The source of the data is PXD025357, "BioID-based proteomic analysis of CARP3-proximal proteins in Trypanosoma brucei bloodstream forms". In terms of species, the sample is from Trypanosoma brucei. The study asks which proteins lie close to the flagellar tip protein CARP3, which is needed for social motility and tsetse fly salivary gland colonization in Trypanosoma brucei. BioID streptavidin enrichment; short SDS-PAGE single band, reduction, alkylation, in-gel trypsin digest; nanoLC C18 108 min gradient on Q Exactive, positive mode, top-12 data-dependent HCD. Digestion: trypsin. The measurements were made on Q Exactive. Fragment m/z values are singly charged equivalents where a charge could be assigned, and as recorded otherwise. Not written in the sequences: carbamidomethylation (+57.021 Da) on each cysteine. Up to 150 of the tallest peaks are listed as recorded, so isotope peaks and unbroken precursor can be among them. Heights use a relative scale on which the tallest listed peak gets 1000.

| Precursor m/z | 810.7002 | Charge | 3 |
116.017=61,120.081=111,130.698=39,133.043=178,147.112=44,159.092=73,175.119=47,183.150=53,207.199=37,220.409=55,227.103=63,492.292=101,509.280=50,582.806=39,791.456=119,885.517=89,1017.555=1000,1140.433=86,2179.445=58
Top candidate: VFIM[+15.9949]DNCEDLCPEWLGFLR
Confidence in the match: 0.90
Also possible: none close
Chemical formula: C108H160N26O32S3
Calculated monoisotopic mass: 2429.0854 Da
Mass error: -2.7 ppm
Share of listed intensity explained: 79%
Bonds covered: 5 of 18
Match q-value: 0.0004
Observed mass: 2429.079 Da
Annotated peaks:
120.08 imm F
133.04 imm C(cam)
159.09 imm W
175.12 y1+
227.10 internal PE
492.29 y4+
509.28 y8++
791.46 y6+
1017.56 y8+
1140.43 b9+